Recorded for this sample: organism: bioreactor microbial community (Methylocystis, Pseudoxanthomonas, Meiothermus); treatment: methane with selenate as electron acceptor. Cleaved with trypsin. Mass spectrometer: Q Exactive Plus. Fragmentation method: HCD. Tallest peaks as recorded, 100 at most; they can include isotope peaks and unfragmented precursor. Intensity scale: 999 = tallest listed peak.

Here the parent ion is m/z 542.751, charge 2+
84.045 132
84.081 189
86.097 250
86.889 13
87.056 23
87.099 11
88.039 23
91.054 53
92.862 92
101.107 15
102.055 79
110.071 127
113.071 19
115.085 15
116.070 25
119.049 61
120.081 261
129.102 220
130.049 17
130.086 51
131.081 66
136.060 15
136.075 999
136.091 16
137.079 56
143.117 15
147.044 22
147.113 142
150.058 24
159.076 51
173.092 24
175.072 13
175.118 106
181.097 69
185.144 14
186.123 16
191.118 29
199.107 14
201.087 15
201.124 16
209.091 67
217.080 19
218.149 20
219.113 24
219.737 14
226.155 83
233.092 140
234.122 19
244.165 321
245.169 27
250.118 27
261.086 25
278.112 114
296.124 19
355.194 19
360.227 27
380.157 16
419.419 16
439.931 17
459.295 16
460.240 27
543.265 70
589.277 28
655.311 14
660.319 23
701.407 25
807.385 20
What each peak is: 84.045 [imm E-18], 84.081 [imm K-17], 87.056 [imm N], 101.107 [imm K], 102.055 [imm E], 120.081 [imm F], 129.102 [y(1)-18], 130.086 [y(1)-17], 136.075 [imm Y], 137.079 [imm Y 13C], 147.113 [y(1)], 173.092 [internal AE-28], 191.118 [internal FA-28], 201.087 [internal AE], 217.080 [internal ES], 219.113 [internal FA], 226.155 [y(2)-18], 244.165 [y(2)], 245.169 [y(2) 13C], 250.118 [a(2)], 261.086 [b(2)-17], 278.112 [b(2)], 355.194 [y(3)-18], 460.240 [y(4)], 589.277 [y(5)], 660.319 [y(6)], 807.385 [y(7)]
Candidate: YNFAESEPK 99%
Elemental formula: C49H69N11O17
Monoisotopic mass: 1083.4873 Da
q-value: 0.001
Neutral mass: 1083.487 Da